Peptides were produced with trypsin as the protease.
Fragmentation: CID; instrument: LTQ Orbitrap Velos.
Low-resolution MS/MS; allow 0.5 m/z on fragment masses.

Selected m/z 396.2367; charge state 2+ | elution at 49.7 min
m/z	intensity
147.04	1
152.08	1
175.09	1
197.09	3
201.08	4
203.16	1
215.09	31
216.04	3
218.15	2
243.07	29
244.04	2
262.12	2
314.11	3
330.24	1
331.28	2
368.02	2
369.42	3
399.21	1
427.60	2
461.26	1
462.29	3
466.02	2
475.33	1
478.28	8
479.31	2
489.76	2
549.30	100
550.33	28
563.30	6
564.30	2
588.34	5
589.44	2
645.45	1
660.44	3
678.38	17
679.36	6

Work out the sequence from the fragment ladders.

Taking the precursor at m/z 396.2367 with its charge of 2+, we get a neutral mass of 790.459 Da.

y ladder, read from the C-terminal end, beginning with water plus a proton (19.018):
y2 218.15: +199.13 = a gap that could be A + K/Q
y3 331.28: +113.13 = L/I
y4 478.28: +147.00 = F
y5 549.30: +71.02 = A
y6 678.38: +129.08 = E
How far from the last y ion to MH+? 113.09 = L/I

In the b series, reading runs from the N-terminus and begins at a proton (1.007):
b2 243.07: +242.06 = a gap that could be E + L/I, or K/Q + N
b3 314.11: +71.04 = A

So far the sequence reads LEAFL[gap 199.13], with masses in place of the unread parts. Read L as L or I.

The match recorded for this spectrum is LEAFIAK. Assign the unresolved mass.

AK accounts for the 199.13 gap (calc. 199.132).
Whole peptide: calculated 790.459 Da, measured 790.459.

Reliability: 0.99
Peaks accounted for:
y(2)-NH3	201.08
a(2)	215.09
y(2)	218.15
b(2)	243.07
b(3)	314.11
y(3)	331.28
y(4)	478.28
y(4) 13C	479.31
y(5)	549.30
y(5) 13C	550.33
y(6)-H2O	660.44
y(6)	678.38
y(6) 13C	679.36